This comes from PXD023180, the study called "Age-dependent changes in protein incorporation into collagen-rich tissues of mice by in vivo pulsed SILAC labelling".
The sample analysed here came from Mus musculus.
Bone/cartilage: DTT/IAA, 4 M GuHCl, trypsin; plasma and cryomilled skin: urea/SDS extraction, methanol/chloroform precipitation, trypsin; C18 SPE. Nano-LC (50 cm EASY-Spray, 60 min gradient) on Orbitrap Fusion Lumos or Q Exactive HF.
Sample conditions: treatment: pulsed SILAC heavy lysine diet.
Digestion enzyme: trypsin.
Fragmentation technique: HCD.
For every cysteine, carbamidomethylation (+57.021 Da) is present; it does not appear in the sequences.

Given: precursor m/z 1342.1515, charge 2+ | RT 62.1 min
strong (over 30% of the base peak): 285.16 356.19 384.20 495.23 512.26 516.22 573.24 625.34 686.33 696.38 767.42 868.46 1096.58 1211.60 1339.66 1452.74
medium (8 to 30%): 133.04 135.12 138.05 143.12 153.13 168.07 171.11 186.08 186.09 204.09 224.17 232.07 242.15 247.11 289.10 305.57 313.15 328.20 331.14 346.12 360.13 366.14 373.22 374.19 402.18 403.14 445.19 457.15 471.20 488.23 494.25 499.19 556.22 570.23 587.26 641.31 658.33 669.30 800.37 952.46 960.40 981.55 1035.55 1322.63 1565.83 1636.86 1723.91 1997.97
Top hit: AVNACGINCSALLQDDITAAIQCAK(+6)
Chance of being right: 0.99
Elemental formula: C103[13C]6H185N33O39S3 | Calculated monoisotopic mass: 2682.2871 Da | Error: +0.5 ppm | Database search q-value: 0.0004 | Taxon: Mus musculus | Observed mass: 2682.288 Da
Annotation:
* 133.04 = imm. C(cam)
* 135.12 = y1-H2O
* 143.12 = a2
* 153.13 = y1
* 171.11 = b2
* 186.09 = internal-NA
* 224.17 = y2
* 232.07 = internal-AC
* 242.15 = internal-LQ
* 285.16 = b3
* 289.10 = internal-QC
* 328.20 = a4
* 331.14 = internal-CGI
* 346.12 = internal-NAC
* 356.19 = b4
* 360.13 = internal-QCA
* 384.20 = y3
* 402.18 = internal-IQC
* 403.14 = internal-NACG
* 445.19 = internal-VNAC
* 488.23 = a5
* 494.25 = y4-H2O
* 495.23 = y4-NH3
* 499.19 = b5-NH3
* 512.26 = y4
* 516.22 = b5
* 556.22 = b6-NH3
* 573.24 = b6
* 625.34 = y5
* 658.33 = a7
* 669.30 = b7-NH3
* 686.33 = b7
* 696.38 = y6
* 767.42 = y7
* 800.37 = b8
* 868.46 = y8
* 960.40 = b9
* 981.55 = y9
* 1096.58 = y10
* 1211.60 = y11
* 1322.63 = y12-NH3
* 1339.66 = y12
* 1452.74 = y13
* 1565.83 = y14
* 1636.86 = y15
* 1997.97 = y18